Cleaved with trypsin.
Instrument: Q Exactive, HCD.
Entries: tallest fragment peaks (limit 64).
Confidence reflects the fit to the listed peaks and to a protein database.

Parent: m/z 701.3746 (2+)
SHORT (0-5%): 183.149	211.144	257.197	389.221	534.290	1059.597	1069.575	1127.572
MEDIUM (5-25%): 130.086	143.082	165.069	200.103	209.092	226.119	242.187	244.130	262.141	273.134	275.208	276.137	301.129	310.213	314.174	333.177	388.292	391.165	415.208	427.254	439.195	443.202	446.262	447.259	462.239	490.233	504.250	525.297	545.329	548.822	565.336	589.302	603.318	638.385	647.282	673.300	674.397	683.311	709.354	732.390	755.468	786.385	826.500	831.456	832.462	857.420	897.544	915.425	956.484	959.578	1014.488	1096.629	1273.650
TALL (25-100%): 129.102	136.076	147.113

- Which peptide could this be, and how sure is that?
  KDC(+57.02)TAAPIVIADK
Conf.: 0.99

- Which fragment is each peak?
  129.10 = y1-H2O+ | 147.11 = y1+ | 333.18 = y3+ | 130.09 = y1-NH3+ | 446.26 = y4+ | 262.14 = y2+ | 755.47 = y7+ | 647.28 = b6+ | 956.48 = b9+ | 244.13 = b2+ | 226.12 = b2-H2O+ | 857.42 = b8+ | 310.21 = PIV internal | 1273.65 = y12+ | 897.54 = y9+ | 545.33 = y5+ | 826.50 = y8+ | 1069.58 = b10+